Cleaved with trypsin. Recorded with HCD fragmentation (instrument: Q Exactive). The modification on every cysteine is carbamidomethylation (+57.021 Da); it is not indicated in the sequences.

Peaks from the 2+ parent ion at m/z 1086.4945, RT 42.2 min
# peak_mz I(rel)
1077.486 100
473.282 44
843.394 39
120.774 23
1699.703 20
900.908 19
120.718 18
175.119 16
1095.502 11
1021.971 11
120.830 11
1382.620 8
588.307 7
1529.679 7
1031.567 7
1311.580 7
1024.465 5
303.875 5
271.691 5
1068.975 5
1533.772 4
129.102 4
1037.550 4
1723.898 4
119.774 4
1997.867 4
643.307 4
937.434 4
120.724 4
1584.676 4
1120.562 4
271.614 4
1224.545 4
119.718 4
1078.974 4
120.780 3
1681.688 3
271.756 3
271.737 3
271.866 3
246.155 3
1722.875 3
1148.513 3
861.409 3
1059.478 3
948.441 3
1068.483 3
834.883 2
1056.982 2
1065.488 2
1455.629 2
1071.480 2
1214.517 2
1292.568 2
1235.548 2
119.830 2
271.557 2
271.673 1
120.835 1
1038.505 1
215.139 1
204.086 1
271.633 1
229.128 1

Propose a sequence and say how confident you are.
ELEDRFASEASGYQ(deam)DNIAR (near certain, 99%)

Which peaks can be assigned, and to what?
175.119 y1, 215.139 a2, 229.128 y2-NH3, 246.155 y2, 473.282 y4, 588.307 y5, 643.307 b5, 834.883 y15-NH3++, 843.394 y15++, 861.409 b7, 900.908 y16++, 937.434 y8, 948.441 b8, 1021.971 y18++, 1024.465 y9, 1059.478 b9-H2O, 1077.486 b9, 1095.502 y10, 1148.513 b10, 1224.545 y11, 1235.548 b11, 1292.568 b12, 1311.580 y12, 1382.620 y13, 1455.629 b13, 1529.679 y14, 1584.676 b14, 1681.688 b15-H2O, 1699.703 b15, 1997.867 b18

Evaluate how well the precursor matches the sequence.
Theory gives m/z 1086.4956; the error is then -1.0 ppm.

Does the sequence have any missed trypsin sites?
1 left uncut: after R5.

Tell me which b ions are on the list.
b5, b7, b8, b9, b10, b11, b12, b13, b14, b15 and b18.

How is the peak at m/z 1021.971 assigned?
The ion at m/z 1021.971 is y18++, corresponding to the last 18 residues (LEDRFASEASGYQDNIAR), charge 2+.